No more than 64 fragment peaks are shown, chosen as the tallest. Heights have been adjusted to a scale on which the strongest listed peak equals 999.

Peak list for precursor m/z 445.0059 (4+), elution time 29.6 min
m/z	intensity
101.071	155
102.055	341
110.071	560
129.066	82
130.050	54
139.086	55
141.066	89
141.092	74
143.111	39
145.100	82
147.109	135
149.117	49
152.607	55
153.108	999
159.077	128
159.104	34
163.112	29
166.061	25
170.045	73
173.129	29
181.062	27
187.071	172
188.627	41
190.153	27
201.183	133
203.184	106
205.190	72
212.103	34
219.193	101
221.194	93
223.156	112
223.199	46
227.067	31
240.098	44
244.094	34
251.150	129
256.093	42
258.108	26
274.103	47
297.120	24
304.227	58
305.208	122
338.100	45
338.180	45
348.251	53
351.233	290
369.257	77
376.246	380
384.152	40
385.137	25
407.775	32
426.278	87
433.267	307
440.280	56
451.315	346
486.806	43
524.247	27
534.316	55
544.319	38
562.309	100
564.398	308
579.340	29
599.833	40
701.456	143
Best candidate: [+304.2054]-AGEQDASIHLK[+304.2054] [very high]
Mods: an iTRAQ 8-plex tag on the N-terminus and an iTRAQ 8-plex tag on K11
Chemical formula: C63[13C]14H129N21[15N]2O24
Precursor error: -2.6 ppm
Residues whose order the peaks leave open: A6-S7
Explained peaks: imm(Q) at 101.071 | imm(E) at 102.055 | imm(H) at 110.071 | internal DAS-H2O at 256.093 | internal DAS at 274.103 | intact tag at 305.208 | internal SIH at 338.180 | a1 at 348.251 | y3(2+) at 351.233 | b1 at 376.246 | y4(2+) at 407.775 | b2 at 433.267 | y1 at 451.315 | y6(2+) at 486.806 | a3 at 534.316 | y7(2+) at 544.319 | b3 at 562.309 | y2 at 564.398 | y8-NH3(2+) at 599.833 | y3 at 701.456

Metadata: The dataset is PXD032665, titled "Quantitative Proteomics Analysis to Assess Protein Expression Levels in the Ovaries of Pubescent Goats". Origin (species): Capra hircus. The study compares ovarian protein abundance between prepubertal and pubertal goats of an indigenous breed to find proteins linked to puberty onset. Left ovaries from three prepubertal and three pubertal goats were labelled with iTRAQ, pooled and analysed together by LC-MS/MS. Conditions of this sample: strain: Anhui white goat; material: ovary; itraq mix: prepubertal and pubertal ovaries. Enzymatic digestion was performed using trypsin. The experiment used Q Exactive HF as its mass spectrometer.